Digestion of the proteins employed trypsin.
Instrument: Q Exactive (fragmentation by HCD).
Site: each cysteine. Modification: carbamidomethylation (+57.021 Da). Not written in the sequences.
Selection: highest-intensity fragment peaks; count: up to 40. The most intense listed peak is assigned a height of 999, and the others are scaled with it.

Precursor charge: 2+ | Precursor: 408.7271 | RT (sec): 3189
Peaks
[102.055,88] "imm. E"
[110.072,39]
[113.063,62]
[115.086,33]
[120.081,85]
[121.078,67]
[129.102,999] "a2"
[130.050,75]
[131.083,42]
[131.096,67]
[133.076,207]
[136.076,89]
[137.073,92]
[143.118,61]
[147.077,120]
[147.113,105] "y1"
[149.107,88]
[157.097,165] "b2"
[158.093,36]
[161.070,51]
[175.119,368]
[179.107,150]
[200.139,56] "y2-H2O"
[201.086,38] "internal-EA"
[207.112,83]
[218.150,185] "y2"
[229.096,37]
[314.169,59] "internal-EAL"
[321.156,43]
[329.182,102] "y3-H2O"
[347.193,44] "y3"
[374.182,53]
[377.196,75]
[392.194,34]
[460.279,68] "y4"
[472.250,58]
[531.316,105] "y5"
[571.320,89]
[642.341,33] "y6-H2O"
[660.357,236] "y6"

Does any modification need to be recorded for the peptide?
The answer is no.

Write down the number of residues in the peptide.
8 amino acid residues.

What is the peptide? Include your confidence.
- GVEALEAK [99%]

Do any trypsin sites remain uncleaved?
There are none.